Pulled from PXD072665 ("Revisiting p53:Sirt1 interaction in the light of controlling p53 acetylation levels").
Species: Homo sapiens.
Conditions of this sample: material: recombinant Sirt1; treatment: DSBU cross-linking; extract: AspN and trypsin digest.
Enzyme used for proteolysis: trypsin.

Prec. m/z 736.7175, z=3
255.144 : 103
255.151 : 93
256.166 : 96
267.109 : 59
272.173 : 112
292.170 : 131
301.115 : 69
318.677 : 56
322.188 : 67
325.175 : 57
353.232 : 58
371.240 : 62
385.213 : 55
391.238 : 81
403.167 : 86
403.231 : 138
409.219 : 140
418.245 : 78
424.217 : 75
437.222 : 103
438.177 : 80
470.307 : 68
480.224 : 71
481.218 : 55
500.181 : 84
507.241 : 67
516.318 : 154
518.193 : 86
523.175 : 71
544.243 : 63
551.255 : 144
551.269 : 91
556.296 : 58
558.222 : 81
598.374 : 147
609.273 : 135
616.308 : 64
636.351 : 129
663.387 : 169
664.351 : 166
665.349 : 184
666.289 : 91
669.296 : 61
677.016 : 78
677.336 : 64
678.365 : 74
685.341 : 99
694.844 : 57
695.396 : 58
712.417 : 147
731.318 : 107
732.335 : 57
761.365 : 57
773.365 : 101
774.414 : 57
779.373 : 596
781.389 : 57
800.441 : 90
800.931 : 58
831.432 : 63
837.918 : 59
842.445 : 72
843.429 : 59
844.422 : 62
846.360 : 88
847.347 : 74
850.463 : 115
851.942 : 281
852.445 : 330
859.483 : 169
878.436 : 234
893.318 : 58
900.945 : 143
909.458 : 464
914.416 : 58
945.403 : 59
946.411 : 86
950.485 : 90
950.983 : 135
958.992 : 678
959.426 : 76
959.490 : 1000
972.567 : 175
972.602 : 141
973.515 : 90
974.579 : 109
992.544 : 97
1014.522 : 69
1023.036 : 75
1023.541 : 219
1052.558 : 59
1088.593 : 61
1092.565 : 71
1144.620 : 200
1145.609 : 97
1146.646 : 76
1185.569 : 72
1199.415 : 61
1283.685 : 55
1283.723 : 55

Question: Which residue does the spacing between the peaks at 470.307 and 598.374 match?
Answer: Between the peaks lies a gap of 128.067, matching glutamine (Q), for which the residue mass is 128.059.

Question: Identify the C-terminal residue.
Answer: Arginine [R].

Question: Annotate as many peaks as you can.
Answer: 255.14 is y2-NH3, 272.17 is y2, 292.17 is b2, 353.23 is y3-H2O, 371.24 is y3, 391.24 is b3, 403.17 is internal CEAV, 470.31 is y4, 598.37 is y5, 609.27 is b5, 695.40 is y6-NH3, 712.42 is y6, 800.44 is y14^2, 842.45 is y7-NH3, 843.43 is y15-NH3^2, 851.94 is y15^2, 852.45 is y15^2+i, 859.48 is y7, 900.95 is y16-NH3^2, 909.46 is y16^2, 950.49 is y17-NH3^2, 950.98 is y17-NH3^2+i, 958.99 is y17^2, 959.49 is y17^2+i, 972.57 is y8, 1014.52 is y18-NH3^2, 1023.04 is y18^2, 1144.62 is y10, 1283.69 is y11-NH3

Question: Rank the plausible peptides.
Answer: YKVDCEAVRGDIFNQVVPR
Estimated probability: 99%

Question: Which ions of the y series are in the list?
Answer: y2, y3, y4, y5, y6, y7, y8, y10, y14, y15, y16, y17 and y18.

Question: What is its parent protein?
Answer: NAD-dependent protein deacetylase sirtuin-1 (SIRT1, Q96EB6), residues 376 to 394.

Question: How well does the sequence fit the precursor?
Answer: The error is +6.8 ppm relative to the theoretical m/z of 736.7125.

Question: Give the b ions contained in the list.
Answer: b2, b3 and b5.